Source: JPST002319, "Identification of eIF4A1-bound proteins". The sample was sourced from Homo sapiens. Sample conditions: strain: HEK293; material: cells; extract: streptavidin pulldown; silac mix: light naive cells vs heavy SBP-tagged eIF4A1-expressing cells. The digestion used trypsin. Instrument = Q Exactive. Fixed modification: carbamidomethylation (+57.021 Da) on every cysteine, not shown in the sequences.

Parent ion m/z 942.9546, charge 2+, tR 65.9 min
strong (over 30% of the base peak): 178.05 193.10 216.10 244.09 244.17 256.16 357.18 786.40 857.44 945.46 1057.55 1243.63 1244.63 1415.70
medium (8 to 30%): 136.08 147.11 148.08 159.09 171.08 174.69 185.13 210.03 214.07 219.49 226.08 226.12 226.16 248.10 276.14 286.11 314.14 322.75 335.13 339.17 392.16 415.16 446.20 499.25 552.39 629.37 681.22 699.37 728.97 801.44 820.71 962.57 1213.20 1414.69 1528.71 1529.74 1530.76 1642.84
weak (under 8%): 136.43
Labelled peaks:
ion	m/z
y_1	185.13
y_2	256.16
y_4	499.25
y_6	699.37
y_7	786.40
y_8	857.44
y_10	1057.55
y_11	1243.63
y_13	1414.69
b_2	244.09
b_3	357.18
b_2-H2O	226.08
b_3-H2O	339.17
a_2	216.10
internal-NGN	286.11
immonium W	159.09
y_11 iso1	1244.63
y_13 iso1	1415.70
Hits:
- NEINGNWISASSINEAR(+10) - 0.99
Mods: a heavy SILAC label on R17; Theoretical neutral mass: 1883.9001 Da; Share of listed intensity explained: 48%; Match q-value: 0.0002; From protein: Programmed cell death protein 4 (PDCD4, Q53EL6); Location: 38-54; Species: Homo sapiens; Observed mass: 1883.895 Da